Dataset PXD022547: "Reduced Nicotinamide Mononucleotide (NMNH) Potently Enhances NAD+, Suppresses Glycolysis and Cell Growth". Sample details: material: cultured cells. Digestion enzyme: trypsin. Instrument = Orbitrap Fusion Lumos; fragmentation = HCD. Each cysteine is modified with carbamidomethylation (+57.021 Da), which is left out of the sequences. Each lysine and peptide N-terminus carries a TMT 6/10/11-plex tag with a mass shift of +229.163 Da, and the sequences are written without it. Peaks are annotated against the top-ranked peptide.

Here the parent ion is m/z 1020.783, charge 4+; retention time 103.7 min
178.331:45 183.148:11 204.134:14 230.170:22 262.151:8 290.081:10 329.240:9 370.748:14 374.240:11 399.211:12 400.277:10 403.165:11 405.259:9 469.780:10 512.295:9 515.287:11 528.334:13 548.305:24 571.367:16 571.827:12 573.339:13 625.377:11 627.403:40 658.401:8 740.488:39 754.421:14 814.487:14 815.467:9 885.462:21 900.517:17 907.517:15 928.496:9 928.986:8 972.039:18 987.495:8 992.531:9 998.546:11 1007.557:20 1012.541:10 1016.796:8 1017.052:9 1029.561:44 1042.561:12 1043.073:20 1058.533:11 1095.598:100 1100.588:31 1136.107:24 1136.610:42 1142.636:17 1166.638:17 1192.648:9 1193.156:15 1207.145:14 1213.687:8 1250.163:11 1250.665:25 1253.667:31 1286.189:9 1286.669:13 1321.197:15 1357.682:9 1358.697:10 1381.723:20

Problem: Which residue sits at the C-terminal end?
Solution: Arginine (R).

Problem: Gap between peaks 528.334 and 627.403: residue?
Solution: The spacing of 99.069 matches valine (V), whose residue mass is 99.068.

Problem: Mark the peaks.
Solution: 1095.598 y9, 1029.561 b8, 1136.610 b18²⁺ isotope, 627.403 b5, 740.488 b6, 1253.667 y11, 1100.588 b17²⁺, 1250.665 b20²⁺ isotope, 548.305 y9²⁺, 1136.107 b18²⁺, 230.170 whole tag, 885.462 y7, 1043.073 b16²⁺, 1381.723 y13, 1007.557 b15²⁺, 972.039 b14²⁺, 900.517 b7, 1166.638 y10, 1142.636 b9, 907.517 b13²⁺, 1193.156 b19²⁺ isotope, 754.421 y6, 528.334 b4, 399.211 y3, 1250.163 b20²⁺, 403.165 int LCE, 625.377 y5, 998.546 y8, 400.277 b2, 290.081 int CE, 512.295 y4, 329.240 b1, 1192.648 b19²⁺, 262.151 y2, 1213.687 b10

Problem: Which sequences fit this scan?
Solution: {"VAAGVLCELAQDKEAADAIDAEGASAPLMELLHSR": "99%"}

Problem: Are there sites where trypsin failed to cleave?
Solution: The peptide has 1, after K13.

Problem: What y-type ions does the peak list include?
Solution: y2, y3, y4, y5, y6, y7, y8, y9, y10, y11 and y13.